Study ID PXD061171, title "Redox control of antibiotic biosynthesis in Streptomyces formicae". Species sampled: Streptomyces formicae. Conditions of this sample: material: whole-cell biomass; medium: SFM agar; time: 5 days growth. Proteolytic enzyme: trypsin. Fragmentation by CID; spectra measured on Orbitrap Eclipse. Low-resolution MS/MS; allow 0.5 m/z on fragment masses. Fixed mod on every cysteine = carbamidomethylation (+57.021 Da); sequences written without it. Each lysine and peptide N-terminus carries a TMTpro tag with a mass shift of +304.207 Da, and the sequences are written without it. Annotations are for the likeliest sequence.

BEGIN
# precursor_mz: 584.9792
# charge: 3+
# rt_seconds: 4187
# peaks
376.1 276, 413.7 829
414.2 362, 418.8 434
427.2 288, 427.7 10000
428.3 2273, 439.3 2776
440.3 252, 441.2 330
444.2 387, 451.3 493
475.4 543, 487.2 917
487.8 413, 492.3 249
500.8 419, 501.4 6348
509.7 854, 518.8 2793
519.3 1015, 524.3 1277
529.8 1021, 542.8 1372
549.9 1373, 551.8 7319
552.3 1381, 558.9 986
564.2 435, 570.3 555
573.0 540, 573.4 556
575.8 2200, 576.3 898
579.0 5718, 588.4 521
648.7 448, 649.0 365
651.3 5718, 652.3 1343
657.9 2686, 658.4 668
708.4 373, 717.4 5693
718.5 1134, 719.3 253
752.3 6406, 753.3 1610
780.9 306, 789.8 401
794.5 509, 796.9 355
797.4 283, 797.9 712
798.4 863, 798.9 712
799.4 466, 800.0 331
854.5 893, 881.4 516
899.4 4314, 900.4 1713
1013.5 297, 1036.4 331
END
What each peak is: 439.3 y3 +YTR, 651.3 y5 +PD, 752.3 y6 +T, 899.4 y7 +F, 1036.4 y8 +H, 518.8 y8++, 475.4 b2 +LG, 588.4 b3 +L, 717.4 b4 +E, 854.5 b5 +H, 427.7 b5++, 501.4 b6++ +F, 551.8 b7++ +T, 657.9 b9++ +PD, 881.4 y7-H2O, 542.8 b7-H2O++, 579.0 precursor-H2O+++, 440.3 y3 isotope, 652.3 y5 isotope, 718.5 b4 isotope, 753.3 y6 isotope, 900.4 y7 isotope
Suggested sequence: LGLEHFTPDYTR
Assignment confidence: confident
Alternatives: none
Elemental formula: C74[13C]7H122N18[15N]2O23; Error: -0.5 ppm; Explained intensity: 71%; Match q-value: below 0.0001; Precursor neutral mass: 1751.916 Da